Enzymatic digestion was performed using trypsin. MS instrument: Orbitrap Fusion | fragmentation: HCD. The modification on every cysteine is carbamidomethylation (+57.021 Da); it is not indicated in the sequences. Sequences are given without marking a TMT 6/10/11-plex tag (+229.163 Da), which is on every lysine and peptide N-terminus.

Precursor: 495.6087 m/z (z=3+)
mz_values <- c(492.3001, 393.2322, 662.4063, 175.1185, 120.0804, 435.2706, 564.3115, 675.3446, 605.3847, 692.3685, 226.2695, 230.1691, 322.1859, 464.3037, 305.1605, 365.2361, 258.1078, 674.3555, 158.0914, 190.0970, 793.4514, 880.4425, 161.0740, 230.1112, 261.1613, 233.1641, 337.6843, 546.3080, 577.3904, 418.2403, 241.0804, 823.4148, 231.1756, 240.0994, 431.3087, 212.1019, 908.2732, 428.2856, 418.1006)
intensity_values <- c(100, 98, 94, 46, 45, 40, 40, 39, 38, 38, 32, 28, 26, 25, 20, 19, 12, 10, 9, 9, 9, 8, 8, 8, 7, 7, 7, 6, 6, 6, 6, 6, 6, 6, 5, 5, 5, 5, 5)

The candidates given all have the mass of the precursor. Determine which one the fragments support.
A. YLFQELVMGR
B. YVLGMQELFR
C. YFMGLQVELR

Candidate B, YVLGMQELFR. Count of matched b and y ions: 2 for A, 12 for B and 2 for C.

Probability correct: 0.99
Explained peaks: {"y1": 175.1185, "y2": 322.1859, "y3": 435.2706, "y4": 564.3115, "y5": 692.3685, "y6": 823.4148, "y7": 880.4425, "b1": 393.2322, "b2": 492.3001, "b3": 605.3847, "b4": 662.4063, "b5": 793.4514, "y1-17": 158.0914, "y2-17": 305.1605, "y3-17": 418.2403, "y4-18": 546.3080, "y5-18": 674.3555, "y5-17": 675.3446, "y5-18(2+)": 337.6843, "a1": 365.2361, "a2": 464.3037, "a3": 577.3904, "int. QE-28": 230.1112, "int. LF-28": 233.1641, "int. QE-18": 240.0994, "int. QE": 258.1078, "int. LF": 261.1613, "immonium F": 120.0804, "tag ion": 230.1691}